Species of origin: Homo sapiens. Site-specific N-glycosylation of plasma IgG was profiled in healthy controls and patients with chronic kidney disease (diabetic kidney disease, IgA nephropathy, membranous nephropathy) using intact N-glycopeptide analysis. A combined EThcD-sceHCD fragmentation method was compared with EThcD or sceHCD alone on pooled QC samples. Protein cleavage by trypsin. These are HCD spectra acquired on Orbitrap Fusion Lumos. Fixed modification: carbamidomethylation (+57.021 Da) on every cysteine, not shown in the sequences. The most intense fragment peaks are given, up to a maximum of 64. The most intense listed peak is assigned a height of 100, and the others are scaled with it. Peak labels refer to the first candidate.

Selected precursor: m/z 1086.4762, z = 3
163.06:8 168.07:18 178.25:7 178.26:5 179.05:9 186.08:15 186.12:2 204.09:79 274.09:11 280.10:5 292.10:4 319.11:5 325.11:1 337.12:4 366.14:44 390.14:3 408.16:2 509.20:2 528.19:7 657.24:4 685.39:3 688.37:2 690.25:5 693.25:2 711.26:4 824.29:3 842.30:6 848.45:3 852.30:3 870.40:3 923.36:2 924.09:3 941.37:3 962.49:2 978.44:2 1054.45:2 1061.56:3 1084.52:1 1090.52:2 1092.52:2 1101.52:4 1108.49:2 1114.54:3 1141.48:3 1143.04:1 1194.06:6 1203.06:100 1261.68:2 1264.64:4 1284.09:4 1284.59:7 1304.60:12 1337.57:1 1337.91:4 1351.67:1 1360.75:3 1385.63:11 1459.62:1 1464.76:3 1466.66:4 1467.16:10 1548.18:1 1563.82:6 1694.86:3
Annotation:
685.39: b7
848.45: b8
962.49: b9
1061.56: b10
1261.68: b12
1360.75: b13
1092.52: b21++
168.07: HexNAc-2H2O
186.08: HexNAc-H2O
204.09: HexNAc
366.14: HexHexNAc
528.19: Hex2HexNAc
978.44: Y3+++
1284.59: Y1++
1467.16: Y3++
1548.18: Y4++
186.12: int. GK
319.11: int. GTC
390.14: int. AGTC
688.37: int. PTLYNV
Ranking:
1. STGKPTLYNVSLVMSDTAGTCY plus an N-glycan near 892 Da; its composition is open (prob. 0.90)
Observed mass: 3256.407 Da